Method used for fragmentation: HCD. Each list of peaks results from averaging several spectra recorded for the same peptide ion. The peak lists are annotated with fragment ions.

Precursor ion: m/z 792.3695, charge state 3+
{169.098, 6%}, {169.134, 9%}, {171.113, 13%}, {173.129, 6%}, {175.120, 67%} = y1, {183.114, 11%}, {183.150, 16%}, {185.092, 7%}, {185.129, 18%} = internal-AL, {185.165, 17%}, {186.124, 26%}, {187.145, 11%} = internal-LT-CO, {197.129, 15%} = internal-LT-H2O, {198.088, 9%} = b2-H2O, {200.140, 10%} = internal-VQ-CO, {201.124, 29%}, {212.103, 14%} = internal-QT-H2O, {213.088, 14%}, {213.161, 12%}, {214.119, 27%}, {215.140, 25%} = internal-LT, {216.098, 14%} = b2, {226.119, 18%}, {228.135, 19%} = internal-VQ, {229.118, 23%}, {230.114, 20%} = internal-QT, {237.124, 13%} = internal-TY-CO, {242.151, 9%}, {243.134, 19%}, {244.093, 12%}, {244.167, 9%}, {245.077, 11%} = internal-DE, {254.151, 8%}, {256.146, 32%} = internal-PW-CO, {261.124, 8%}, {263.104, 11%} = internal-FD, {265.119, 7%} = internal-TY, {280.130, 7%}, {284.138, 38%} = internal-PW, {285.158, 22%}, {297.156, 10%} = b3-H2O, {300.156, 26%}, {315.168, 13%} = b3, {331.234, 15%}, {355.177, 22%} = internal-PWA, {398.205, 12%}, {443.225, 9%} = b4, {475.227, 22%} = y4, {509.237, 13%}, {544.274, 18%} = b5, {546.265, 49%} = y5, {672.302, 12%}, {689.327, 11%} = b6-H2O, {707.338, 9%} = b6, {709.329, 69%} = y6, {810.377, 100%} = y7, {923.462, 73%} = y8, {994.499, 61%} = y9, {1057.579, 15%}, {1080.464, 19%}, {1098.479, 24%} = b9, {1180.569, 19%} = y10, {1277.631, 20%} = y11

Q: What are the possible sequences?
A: QSVQTYFDEPWALTYANADR
Assignment confidence: 99%

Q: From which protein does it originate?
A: Chromosome partition protein MukF (mukF, P60293), residues 303 to 322.

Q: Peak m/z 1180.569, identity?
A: Identity of m/z 1180.569: y10 - the last 10 residues (WALTYANADR), charge 1+.

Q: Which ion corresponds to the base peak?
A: Assignment for m/z 810.377: y7, i.e. the last 7 residues (TYANADR), charge 1+.

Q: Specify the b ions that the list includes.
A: b2, b3, b4, b5, b6 and b9.